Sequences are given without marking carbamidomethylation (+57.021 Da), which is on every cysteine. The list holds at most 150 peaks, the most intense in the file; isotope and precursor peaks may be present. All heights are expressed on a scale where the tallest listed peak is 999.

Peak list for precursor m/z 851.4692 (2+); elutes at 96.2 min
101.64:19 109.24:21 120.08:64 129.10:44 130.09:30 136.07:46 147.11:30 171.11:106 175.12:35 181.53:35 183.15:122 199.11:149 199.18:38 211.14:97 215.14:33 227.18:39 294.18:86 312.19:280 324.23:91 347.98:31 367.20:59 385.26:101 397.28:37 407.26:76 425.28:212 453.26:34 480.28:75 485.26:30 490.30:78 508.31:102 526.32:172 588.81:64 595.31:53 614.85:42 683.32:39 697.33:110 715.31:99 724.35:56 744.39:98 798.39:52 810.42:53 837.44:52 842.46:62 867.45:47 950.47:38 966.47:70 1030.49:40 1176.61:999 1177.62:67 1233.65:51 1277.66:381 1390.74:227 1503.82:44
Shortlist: {"TPILTPLELEDIGYK": "very strong, 99%"}
Mods: none
Molecular formula: C79H128N16O25
From protein: Isocitrate lyase (KIW84_036284, A0A9D4Y552)
Residues: 296-310
Species: Pisum sativum
Measured neutral mass: 1700.924 Da
Order taken from the database: T1-P2, P6-L7, G13-Y14
Assignments:
ion	m/z
y1-H2O	129.10
y1-NH3	130.09
imm Y	136.07
y1	147.11
a2	171.11
internal PI-CO	183.15
b2	199.11
internal IL-CO	199.18
internal PI	211.14
internal LT	215.14
internal IL	227.18
b3-H2O	294.18
b3	312.19
internal PIL	324.23
y3	367.20
a4	397.28
b4-H2O	407.26
b4	425.28
y4	480.28
internal LELE	485.26
b5-H2O	508.31
b5	526.32
y10++	588.81
y5	595.31
internal PLELED	697.33
y6	724.35
y7	837.44
precursor-H2O++	842.46
y8	966.47
y10	1176.61
y10 isotope	1177.62
y11	1277.66
y12	1390.74
y13	1503.82

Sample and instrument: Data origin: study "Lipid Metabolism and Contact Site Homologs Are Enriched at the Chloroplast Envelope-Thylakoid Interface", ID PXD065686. The analysed material came from Lathyrus oleraceus. The sample: material: chloroplast membrane fraction; extract: sucrose gradient membrane fraction, in-gel tryptic digest. The proteins underwent trypsin digestion. Source instrument: Orbitrap Eclipse.